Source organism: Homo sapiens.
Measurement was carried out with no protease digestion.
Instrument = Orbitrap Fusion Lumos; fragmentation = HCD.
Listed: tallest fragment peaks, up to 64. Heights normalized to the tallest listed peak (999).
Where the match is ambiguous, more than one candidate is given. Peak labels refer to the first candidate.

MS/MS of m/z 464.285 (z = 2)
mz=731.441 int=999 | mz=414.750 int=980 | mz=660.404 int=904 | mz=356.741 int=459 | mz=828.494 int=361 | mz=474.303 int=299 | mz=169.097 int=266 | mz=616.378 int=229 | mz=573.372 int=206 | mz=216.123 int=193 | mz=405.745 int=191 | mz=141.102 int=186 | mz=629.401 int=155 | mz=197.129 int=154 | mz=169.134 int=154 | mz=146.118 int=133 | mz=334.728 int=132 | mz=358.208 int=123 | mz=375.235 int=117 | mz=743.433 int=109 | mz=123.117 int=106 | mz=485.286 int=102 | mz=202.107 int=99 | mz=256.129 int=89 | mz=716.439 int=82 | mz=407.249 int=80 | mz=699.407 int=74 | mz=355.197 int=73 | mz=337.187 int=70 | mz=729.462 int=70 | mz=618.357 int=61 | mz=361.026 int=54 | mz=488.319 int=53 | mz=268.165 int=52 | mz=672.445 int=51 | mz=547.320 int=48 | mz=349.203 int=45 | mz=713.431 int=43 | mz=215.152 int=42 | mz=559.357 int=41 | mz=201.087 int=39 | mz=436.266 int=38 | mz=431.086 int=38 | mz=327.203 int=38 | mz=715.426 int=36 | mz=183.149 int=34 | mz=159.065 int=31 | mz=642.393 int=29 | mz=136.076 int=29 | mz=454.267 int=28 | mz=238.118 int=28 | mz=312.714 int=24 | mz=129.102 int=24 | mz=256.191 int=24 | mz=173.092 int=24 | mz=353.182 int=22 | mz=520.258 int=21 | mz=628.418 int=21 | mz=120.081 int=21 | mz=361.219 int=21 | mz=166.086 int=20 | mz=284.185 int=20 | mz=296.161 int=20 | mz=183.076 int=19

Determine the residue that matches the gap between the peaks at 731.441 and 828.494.
For a gap of 97.053, the match is proline (P), with residue mass 97.053.

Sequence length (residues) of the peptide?
Residues: 9.

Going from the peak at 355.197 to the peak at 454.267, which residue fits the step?
Difference 99.070, in line with valine (V) (residue mass 99.068).

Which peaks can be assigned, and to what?
m/z 141.102: int PA-28
m/z 169.097: int PA
m/z 169.134: a2
m/z 197.129: b2
m/z 238.118: int PAS-18
m/z 256.129: int PAS
m/z 268.165: b3
m/z 327.203: a4
m/z 337.187: b4-18
m/z 355.197: b4
m/z 358.208: y3-17
m/z 375.235: y3
m/z 405.745: y8-18^2
m/z 414.750: y8^2
m/z 454.267: b5
m/z 474.303: y4
m/z 573.372: y5
m/z 642.393: y6-18
m/z 660.404: y6
m/z 713.431: y7-18
m/z 731.441: y7
m/z 828.494: y8

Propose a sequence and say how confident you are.
VPASVVSRI (prob. 99%)
Another precursor seems to contribute: EALGAIRTV (2+, m/z 465.27): b2 201.087, y4 488.319, y5 559.357, y6 616.378, y7 729.462